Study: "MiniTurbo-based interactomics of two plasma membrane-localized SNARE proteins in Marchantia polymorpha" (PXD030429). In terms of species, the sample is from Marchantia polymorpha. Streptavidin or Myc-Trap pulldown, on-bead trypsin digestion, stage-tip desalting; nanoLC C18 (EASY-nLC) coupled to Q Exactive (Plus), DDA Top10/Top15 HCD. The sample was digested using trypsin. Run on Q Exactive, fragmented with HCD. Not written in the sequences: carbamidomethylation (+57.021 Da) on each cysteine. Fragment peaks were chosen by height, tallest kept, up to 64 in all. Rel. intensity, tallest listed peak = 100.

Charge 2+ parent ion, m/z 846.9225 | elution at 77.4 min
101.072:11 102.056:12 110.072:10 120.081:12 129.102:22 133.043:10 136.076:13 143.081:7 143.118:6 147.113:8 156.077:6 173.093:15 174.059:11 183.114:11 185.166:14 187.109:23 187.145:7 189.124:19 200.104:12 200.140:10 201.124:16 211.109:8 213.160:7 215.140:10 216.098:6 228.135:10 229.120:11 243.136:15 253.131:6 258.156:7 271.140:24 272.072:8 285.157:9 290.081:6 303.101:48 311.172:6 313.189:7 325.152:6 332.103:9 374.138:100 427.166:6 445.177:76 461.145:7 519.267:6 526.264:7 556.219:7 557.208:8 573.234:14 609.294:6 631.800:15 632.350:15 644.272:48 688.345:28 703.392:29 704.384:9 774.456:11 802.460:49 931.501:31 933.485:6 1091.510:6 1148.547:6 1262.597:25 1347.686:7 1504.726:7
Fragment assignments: [(189.124, "y2+ +VA"), (258.156, "b2+ +TR"), (519.267, "b4+ +FN"), (632.350, "b5+ +L"), (703.392, "b6+ +A"), (802.460, "b7+ +V"), (931.501, "b8+ +E"), (1148.547, "b10+ +CG"), (1262.597, "b11+ +N"), (631.800, "b11++"), (688.345, "b12++ +I"), (1504.726, "b13+ +E"), (285.157, "internal GNI"), (332.103, "internal CGN"), (461.145, "internal ECGN"), (102.056, "Imm-E"), (120.081, "Imm-F"), (133.043, "Imm-C(cam)")]
Suggested sequence: TRFNLAVECGNIEVA - secure, 99%
Calculated monoisotopic mass: 1691.8301 Da
Error: +0.2 ppm
Intensity explained: 30%
Bond coverage: 10 of 14
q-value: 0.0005
Order taken from the database: T1-R2, F3-N4, C9-G10, V14-A15